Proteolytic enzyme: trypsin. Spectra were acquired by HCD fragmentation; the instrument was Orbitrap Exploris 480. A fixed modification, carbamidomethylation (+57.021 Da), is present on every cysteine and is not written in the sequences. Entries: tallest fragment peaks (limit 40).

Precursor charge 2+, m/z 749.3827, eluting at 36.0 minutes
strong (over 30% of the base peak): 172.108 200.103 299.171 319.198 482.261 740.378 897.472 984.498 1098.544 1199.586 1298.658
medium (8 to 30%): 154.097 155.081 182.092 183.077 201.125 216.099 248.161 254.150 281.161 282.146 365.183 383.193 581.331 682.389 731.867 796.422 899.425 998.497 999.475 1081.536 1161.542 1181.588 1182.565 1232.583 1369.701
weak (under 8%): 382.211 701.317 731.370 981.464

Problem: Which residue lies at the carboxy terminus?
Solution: K, lysine.

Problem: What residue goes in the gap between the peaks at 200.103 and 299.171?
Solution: It works out to 99.068, which fits valine (V) (residue mass 99.068).

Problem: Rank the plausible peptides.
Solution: QAVTNSTNTVYATK [99%]

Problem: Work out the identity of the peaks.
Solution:
- 172.11: a2
- 182.09: b2-H2O
- 183.08: b2-NH3
- 200.10: b2
- 201.13: internal-VT
- 216.10: internal-TN
- 248.16: y2
- 281.16: b3-H2O
- 282.15: b3-NH3
- 299.17: b3
- 319.20: y3
- 382.21: b4-H2O
- 383.19: b4-NH3
- 482.26: y4
- 581.33: y5
- 740.38: precursor-H2O++
- 796.42: y7
- 897.47: y8
- 899.43: b9-H2O
- 984.50: y9
- 998.50: b10-H2O
- 999.48: b10-NH3
- 1098.54: y10
- 1181.59: y11-H2O
- 1182.57: y11-NH3
- 1199.59: y11
- 1232.58: b12-H2O
- 1298.66: y12
- 1369.70: y13

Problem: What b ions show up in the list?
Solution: b2 and b3.

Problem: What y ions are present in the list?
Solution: y2, y3, y4, y5, y7, y8, y9, y10, y11, y12 and y13.

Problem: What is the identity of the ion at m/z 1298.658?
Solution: m/z 1298.658 = y12; the last 12 residues (VTNSTNTVYATK), charge 1+.

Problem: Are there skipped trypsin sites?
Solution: Count: 0.